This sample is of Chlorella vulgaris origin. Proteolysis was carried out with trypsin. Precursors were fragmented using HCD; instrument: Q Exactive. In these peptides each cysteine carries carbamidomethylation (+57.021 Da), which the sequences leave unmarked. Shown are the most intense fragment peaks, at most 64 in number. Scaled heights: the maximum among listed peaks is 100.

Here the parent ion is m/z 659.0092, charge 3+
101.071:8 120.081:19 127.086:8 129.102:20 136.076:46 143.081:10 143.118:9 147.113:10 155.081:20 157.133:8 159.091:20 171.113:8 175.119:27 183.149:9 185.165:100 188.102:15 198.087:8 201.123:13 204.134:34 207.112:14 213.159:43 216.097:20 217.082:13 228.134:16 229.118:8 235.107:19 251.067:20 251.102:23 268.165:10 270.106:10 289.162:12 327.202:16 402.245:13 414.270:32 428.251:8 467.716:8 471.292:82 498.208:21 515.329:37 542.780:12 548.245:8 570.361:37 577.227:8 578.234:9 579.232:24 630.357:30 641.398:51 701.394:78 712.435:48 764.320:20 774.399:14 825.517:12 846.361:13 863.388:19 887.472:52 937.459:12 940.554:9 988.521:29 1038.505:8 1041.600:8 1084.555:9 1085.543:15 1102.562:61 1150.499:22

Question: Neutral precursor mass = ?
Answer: 1974.006 Da, obtained as 3 × (m/z − 1.00728).

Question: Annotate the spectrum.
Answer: {"147.11": "y1 +K", "204.13": "y2 +G", "414.27": "y4 +PL", "471.29": "y5 +G", "570.36": "y6 +V", "641.40": "y7 +A", "712.44": "y8 +A", "825.52": "y9 +L", "1041.60": "y11 +TD", "235.11": "b2 +YA", "548.25": "b5 +ANQ", "764.32": "b7 +TD", "863.39": "b8 +V", "1150.50": "b11 +ATD", "129.10": "y1-H2O", "846.36": "b8-NH3", "207.11": "a2", "228.13": "int AVG", "268.17": "int GPL", "101.07": "immonium Q", "136.08": "immonium Y"}

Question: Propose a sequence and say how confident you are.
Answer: YAANQTDVATDLAAVGPLGK, probability 99%
Probable co-eluting peptide: VINTWADIINR, charge 2, m/z 657.86; its peaks: y1 175.12, b2 213.16, y2 289.16, b3 327.20, y3 402.25, b4 428.25, y4 515.33, y5 630.36, y6 701.39, y7 887.47, y8 988.52, y9 1102.56